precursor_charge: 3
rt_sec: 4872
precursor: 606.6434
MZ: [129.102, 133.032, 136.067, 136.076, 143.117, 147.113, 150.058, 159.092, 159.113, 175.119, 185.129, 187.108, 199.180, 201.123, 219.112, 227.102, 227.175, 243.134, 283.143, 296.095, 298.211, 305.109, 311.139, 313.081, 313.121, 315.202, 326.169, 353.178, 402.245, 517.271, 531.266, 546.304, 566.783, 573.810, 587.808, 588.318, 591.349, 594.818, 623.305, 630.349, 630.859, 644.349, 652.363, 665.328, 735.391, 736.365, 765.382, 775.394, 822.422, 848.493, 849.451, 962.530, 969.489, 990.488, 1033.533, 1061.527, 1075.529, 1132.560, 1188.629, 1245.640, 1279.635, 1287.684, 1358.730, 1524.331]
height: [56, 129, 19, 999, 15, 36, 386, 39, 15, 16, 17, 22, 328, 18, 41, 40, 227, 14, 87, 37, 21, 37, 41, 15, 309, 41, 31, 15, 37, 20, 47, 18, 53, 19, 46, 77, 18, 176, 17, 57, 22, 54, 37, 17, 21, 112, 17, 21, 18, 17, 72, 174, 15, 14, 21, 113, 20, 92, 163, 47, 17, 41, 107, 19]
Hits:
1. ILAGELDHLPEVAFYM - very high
Chemical formula: C85H128N18O24S; Mass error: +0.8 ppm; Share of listed intensity explained: 68%; Bonds covered: 9 of 15; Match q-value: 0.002; From protein: ATP synthase subunit beta (PSYICH_LOCUS10510, A0A9P0GE64); Position in protein: 484-499; Neutral mass: 1816.908 Da; Termini: one end was not made by the enzyme; Order taken from the database: G4-H8, P10-E11
What each peak is: 136.08 is Imm-Y | 150.06 is y(1) | 185.13 is int(LA) | 199.18 is a(2) | 219.11 is int(AF) | 227.10 is int(PE) | 227.18 is b(2) | 243.13 is int(EL) | 283.14 is int(FY-CO) | 298.21 is b(3) | 311.14 is int(FY) | 313.12 is y(2) | 326.17 is int(PEV) | 594.82 is b(11)²⁺ | 644.35 is b(12)²⁺ | 849.45 is b(8) | 962.53 is b(9) | 969.49 is y(8) | 1188.63 is b(11) | 1287.68 is b(12) | 1358.73 is b(13)

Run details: Sample: Psylliodes chrysocephalus. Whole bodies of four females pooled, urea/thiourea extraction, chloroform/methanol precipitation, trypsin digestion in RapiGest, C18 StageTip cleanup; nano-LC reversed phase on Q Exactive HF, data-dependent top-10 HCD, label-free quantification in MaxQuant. Sample conditions: material: whole body, adult females (pool of 4). Proteins were cut into peptides with trypsin. For these spectra the fragmentation method was HCD.